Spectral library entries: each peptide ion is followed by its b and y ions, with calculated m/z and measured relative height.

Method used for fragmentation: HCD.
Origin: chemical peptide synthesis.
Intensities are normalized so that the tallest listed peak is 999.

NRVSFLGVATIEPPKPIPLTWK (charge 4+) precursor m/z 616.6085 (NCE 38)
147.113|700 = y1,
333.192|237 = y2,
434.240|189 = y3,
457.252|134 = b4,
588.861|742 = y10(2+),
604.320|646 = b5,
644.377|691 = y5,
717.404|215 = b6,
760.448|145 = y13(2+),
774.426|999 = b7,
845.501|280 = y15(2+),
854.513|259 = y7,
873.494|422 = b8,
982.608|110 = y8,
1079.661|126 = y9,
1176.714|292 = y10

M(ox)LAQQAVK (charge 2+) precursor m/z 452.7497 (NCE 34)
147.113|601 = y1,
246.181|171 = y2,
261.127|245 = b2,
317.218|204 = y3,
332.164|148 = b3,
445.277|139 = y4,
573.336|263 = y5,
644.373|999 = y6,
757.457|209 = y7

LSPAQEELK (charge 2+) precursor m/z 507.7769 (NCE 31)
147.113|169 = y1,
201.123|161 = b2,
260.197|92 = y2,
407.719|999 = y7(2+),
451.235|148 = y8(2+),
646.341|105 = y5,
717.378|109 = y6,
814.430|266 = y7,
901.463|90 = y8

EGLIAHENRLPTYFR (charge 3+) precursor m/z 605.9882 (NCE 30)
175.119|82 = y1,
187.071|108 = b2,
300.155|155 = b3,
342.179|14 = y5(2+),
510.765|19 = b9(2+),
533.793|156 = y8(2+),
567.307|15 = b10(2+),
586.298|14 = y4,
598.315|185 = y9(2+),
666.357|13 = b12(2+),
666.844|495 = y10(2+),
683.351|116 = y5,
702.363|999 = y11(2+),
750.378|34 = b7,
758.905|389 = y12(2+),
796.435|21 = y6,
815.447|69 = y13(2+),
843.957|59 = y14(2+)